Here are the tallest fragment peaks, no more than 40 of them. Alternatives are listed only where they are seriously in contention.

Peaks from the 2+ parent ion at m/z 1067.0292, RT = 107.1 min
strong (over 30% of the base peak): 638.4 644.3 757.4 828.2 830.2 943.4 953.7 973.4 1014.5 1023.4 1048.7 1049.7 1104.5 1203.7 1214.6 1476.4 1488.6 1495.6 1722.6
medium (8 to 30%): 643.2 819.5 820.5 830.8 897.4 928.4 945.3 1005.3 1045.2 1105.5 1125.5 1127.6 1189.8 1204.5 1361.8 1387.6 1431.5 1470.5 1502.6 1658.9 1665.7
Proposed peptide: LLLAGYDDFNC(+57.02)NVWDALK(+6.02)
Confidence: 90%
Modifications: carbamidomethylation on C11 and a heavy SILAC label on K18; Elemental formula: C91[13C]6H143N23O29S; Calculated monoisotopic mass: 2132.0344 Da; Precursor mass error: +4.4 ppm; Cleavages seen: 7 of 17; From protein: Guanine nucleotide-binding protein G(I)/G(S)/G(T) subunit beta-1 (Gnb1, P62874); Protein's organism: Mus musculus
Fragment assignments: 638.4 -> y5, 897.4 -> y15++, 1104.5 -> b10-H2O, 1125.5 -> y9, 1387.6 -> y11, 1495.6 -> b13, 1502.6 -> y12, 1665.7 -> y13, 1722.6 -> y14

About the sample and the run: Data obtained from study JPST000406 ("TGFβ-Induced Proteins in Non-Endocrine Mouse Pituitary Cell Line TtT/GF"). The specimen is from Mus musculus. Conditions of this sample: strain: TtT/GF; material: cultured cells; silac mix: vehicle (light) and SB431542 TGFβ receptor I inhibitor (heavy); fraction: fraction 2. Cleaved with trypsin. The instrument in this experiment was LTQ Orbitrap. Fragments were measured at unit resolution, so match them within 0.5 m/z.